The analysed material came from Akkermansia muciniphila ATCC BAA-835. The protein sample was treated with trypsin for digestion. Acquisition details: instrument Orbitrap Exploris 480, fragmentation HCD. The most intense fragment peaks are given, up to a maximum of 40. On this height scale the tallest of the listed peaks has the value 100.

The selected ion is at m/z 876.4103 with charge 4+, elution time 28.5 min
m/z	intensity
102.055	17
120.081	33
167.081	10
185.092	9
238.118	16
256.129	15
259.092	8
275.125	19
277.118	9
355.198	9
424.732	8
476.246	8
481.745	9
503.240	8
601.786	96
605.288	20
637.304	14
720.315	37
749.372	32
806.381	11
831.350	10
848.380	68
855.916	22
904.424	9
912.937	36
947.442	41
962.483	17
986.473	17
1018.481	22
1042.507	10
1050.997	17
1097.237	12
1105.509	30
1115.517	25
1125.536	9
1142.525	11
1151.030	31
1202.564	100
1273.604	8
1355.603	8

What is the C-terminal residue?
The residue is arginine (R).

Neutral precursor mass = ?
Subtract 1.00728 from the m/z and multiply the result by 4: 3501.612 Da.

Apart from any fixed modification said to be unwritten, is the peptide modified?
No, none to report.

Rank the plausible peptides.
HHLDVFVNYDDKQVNFEEAPSAVQDEETAR
Confidence in the match: 0.99

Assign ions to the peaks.
1202.564 y11+, 601.786 y11++, 848.380 y7+, 947.442 y8+, 720.315 y6+, 912.937 b15++, 120.081 Imm-F, 749.372 b6+, 1151.030 b19++, 1105.509 y10+, 1115.517 b18++, 855.916 b14++, 1018.481 y9+, 605.288 y5+, 275.125 b2+, 102.055 Imm-E, 962.483 b8+, 1050.997 b17++, 986.473 b16++, 238.118 internal-APS-H2O, 256.129 internal-APS, 637.304 y12++, 806.381 b13++, 1142.525 b19-NH3++, 831.350 y7-NH3+, 167.081 internal-PS-H2O, 904.424 b15-NH3++, 355.198 internal-PSAV, 277.118 internal-FE, 185.092 internal-PS, 481.745 b8++, 259.092 internal-EE, 1273.604 y12+, 476.246 y4+, 1355.603 b11+, 503.240 b4+